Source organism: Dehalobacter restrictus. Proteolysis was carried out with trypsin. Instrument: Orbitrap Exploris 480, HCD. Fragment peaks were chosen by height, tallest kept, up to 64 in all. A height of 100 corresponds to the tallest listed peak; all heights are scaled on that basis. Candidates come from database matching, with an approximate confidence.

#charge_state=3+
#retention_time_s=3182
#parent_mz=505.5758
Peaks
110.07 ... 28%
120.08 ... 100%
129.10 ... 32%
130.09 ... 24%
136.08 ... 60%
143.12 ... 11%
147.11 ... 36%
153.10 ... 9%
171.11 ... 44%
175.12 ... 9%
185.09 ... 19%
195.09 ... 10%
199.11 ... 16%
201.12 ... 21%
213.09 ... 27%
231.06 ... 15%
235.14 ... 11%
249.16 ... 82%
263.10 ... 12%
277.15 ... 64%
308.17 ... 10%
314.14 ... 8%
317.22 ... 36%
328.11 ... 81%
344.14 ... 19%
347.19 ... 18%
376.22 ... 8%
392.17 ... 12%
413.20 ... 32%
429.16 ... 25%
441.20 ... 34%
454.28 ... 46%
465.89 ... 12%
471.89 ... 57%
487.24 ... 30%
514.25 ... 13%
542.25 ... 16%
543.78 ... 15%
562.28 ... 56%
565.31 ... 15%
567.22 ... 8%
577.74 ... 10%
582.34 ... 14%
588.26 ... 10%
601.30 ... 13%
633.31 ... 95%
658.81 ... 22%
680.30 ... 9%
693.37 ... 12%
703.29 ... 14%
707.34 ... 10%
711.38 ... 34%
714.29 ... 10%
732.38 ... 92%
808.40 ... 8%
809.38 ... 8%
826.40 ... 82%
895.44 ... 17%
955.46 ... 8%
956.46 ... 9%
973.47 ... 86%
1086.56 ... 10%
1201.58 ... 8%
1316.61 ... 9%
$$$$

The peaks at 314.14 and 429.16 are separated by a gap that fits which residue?
Gap 115.02: aspartate (D), residue mass 115.03.

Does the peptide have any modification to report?
None to report.

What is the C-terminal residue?
Lysine, symbol K.

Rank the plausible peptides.
TPDDIFDEQHGLK (secure, 99%)

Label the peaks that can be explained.
110.07 imm(H); 120.08 imm(F); 129.10 y1-H2O; 130.09 y1-NH3; 147.11 y1; 171.11 a2; 185.09 int. PD-CO; 195.09 int. HG; 199.11 b2; 213.09 int. PD; 231.06 int. DD; 263.10 int. FD; 308.17 int. HGL; 314.14 b3; 317.22 y3; 328.11 int. PDD; 344.14 int. DDI; 347.19 y6-H2O^2; 429.16 b4; 441.20 int. PDDI; 454.28 y4; 471.89 y12^3; 487.24 y8^2; 514.25 a5; 542.25 b5; 543.78 y9^2; 565.31 y5-NH3; 582.34 y5; 588.26 int. PDDIF; 601.30 y10^2; 658.81 y11^2; 693.37 y6-H2O; 703.29 int. PDDIFD; 707.34 y12^2; 711.38 y6; 808.40 y7-H2O; 809.38 y7-NH3; 826.40 y7; 955.46 y8-H2O; 973.47 y8; 1086.56 y9; 1201.58 y10; 1316.61 y11